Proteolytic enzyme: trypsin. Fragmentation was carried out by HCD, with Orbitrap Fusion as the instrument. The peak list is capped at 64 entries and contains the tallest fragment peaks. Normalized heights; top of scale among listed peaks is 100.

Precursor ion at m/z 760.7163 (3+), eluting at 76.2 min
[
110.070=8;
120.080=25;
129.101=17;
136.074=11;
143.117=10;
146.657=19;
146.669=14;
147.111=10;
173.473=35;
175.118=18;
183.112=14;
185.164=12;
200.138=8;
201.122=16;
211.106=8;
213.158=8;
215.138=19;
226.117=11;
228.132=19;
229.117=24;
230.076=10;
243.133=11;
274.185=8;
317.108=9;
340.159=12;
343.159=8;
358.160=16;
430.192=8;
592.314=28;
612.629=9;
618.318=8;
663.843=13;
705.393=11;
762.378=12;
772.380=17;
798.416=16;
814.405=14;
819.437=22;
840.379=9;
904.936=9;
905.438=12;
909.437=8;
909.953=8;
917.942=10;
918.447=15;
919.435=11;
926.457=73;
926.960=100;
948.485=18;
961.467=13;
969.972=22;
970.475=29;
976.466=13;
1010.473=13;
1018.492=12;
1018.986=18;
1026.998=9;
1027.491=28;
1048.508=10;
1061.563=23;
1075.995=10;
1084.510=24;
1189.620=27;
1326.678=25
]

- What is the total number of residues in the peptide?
  A total of 19 residues.

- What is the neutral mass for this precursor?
  Subtract 1.00728 from the m/z and multiply the result by 3: 2279.127 Da.

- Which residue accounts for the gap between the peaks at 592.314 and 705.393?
  Spacing 113.079 -> leucine or isoleucine (L/I), residue mass 113.084.

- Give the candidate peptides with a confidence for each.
  1) INNSPQNWHQLENIGNFVR (confidence 99%)

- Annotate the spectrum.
  175.118 y1 +R, 274.185 y2 +V, 592.314 y5 +GNF, 705.393 y6 +I, 819.437 y7 +N, 948.485 y8 +E, 1061.563 y9 +L, 1189.620 y10 +Q, 1326.678 y11 +H, 663.843 y11^2+, 926.457 y15^2+, 969.972 y16^2+ +S, 1026.998 y17^2+ +N, 228.132 b2 +IN, 917.942 y15-17^2+, 961.467 y16-17^2+, 211.106 b2-17, 200.138 a2, 340.159 PQN internal, 110.070 imm(H), 120.080 imm(F), 918.447 y15-17^2+ iso1, 926.960 y15^2+ iso1, 970.475 y16^2+ iso1

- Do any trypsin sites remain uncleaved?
  None present.